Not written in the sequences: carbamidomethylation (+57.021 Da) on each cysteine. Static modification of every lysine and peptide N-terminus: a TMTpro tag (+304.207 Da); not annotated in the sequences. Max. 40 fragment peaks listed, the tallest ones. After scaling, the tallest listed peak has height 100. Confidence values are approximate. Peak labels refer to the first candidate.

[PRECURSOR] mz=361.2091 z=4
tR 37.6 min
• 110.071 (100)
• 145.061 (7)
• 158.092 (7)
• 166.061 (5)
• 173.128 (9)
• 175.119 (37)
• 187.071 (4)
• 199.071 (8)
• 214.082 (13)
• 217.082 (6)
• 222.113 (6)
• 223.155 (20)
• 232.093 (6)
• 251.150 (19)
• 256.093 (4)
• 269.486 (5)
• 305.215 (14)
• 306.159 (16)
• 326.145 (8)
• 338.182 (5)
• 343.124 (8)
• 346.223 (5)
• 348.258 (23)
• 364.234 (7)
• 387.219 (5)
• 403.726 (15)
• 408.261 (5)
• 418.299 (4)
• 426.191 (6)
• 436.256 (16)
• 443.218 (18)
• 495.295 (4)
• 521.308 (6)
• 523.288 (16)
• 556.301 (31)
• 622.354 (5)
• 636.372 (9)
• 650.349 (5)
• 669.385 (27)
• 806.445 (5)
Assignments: 175.119 -> y1 +R; 306.159 -> y2 +M; 443.218 -> y3 +H; 222.113 -> y3^2; 556.301 -> y4 +I; 669.385 -> y5 +L; 806.445 -> y6 +H; 403.726 -> y6^2; 269.486 -> y6^3; 436.256 -> b1 +M; 523.288 -> b2 +S; 636.372 -> b3 +I; 387.219 -> b4^2 +H; 158.092 -> y1-NH3; 426.191 -> y3-NH3; 408.261 -> a1; 495.295 -> a2; 223.155 -> int. IH-CO; 251.150 -> int. IH; 338.182 -> int. SIH; 364.234 -> int. IHL; 110.071 -> imm. H; 305.215 -> cleaved tag
Sequences that fit:
  MSIHLIHMR 99%
Mods: only the fixed ones; Cleavages seen: 8 of 8; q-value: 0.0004; Observed mass: 1440.807 Da; Stretches of unproven order: none

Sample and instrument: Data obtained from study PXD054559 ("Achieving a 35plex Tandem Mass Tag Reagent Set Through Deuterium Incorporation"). Sample: Homo sapiens. Sample details: material: cells. Proteolysis: trypsin. These are HCD spectra.